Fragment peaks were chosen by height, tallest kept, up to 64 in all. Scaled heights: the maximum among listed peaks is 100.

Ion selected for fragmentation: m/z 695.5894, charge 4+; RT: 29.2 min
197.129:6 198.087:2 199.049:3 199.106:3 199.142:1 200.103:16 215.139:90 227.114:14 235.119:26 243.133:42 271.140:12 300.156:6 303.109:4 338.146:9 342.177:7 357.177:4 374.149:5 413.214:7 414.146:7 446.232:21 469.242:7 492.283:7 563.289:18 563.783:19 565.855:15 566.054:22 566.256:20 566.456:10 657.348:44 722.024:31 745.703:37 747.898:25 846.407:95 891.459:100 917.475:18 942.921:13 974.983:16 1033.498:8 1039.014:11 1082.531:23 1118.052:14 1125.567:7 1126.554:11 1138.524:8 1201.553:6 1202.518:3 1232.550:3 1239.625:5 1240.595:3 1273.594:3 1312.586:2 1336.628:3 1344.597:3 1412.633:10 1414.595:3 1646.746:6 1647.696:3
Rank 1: LEGGGMASQDQGGRVPNPHPHPHFTR
Estimated confidence: 99%
Modifications: none
Calculated monoisotopic mass: 2778.3157 Da
Bonds covered: 13 of 25
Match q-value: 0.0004
Protein's organism: Mus musculus
Measured neutral mass: 2778.328 Da
Identified fragments: int VP = 197.129, a2 = 215.139, int PH = 235.119, b2 = 243.133, b3 = 300.156, b4 = 357.177, y7²⁺ = 446.232, y9²⁺ = 563.289, y5 = 657.348, y19³⁺ = 722.024, y20³⁺ = 745.703, y24³⁺ = 846.407, y7 = 891.459, y16²⁺ = 917.475, y17²⁺ = 974.983, y18²⁺ = 1039.014, y19²⁺ = 1082.531, y20²⁺ = 1118.052, y9 = 1125.567, y10 = 1239.625, y23²⁺ = 1240.595, b14 = 1344.597

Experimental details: The sample was prepared from Mus musculus. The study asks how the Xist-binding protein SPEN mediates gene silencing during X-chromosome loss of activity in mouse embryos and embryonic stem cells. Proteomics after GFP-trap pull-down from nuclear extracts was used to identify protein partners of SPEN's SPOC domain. enzyme=trypsin. Fragmentation was carried out by HCD, with Q Exactive HF-X as the instrument.